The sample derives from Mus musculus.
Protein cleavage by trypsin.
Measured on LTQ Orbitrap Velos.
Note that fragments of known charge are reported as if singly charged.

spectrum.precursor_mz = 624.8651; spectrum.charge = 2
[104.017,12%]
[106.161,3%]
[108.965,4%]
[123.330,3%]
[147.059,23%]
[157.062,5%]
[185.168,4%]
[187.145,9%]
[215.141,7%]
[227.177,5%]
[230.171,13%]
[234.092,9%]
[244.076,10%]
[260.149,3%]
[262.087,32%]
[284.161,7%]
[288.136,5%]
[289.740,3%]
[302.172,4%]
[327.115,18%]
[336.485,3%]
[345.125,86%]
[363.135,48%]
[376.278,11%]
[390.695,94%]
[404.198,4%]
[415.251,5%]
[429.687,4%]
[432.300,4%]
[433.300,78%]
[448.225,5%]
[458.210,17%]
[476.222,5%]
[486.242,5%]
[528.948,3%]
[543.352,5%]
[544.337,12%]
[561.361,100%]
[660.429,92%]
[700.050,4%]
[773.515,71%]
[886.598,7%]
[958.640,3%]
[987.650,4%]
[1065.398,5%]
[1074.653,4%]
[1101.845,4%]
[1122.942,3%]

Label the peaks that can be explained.
- y1, 376.278
- y2, 433.300
- y3, 561.361
- y4, 660.429
- y5, 773.515
- y6, 886.598
- y7, 987.650
- b2, 262.087
- b3, 363.135
- b4, 476.222
- y3-H2O, 543.352
- y3-NH3, 544.337
- b2-H2O, 244.076
- b3-H2O, 345.125
- b4-H2O, 458.210
- a1, 147.059
- a2, 234.092
- a4, 448.225
- int TI-CO, 187.145
- int TI, 215.141
- int IL, 227.177
- int STI-H2O, 284.161
- int STI, 302.172
- intact tag, 230.171

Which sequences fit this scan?
1. C[Propionamide]STILVQGK[TMT6plex] (almost certain, 99%)

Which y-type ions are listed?
y1, y2, y3, y4, y5, y6 and y7.

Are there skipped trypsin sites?
Zero missed sites.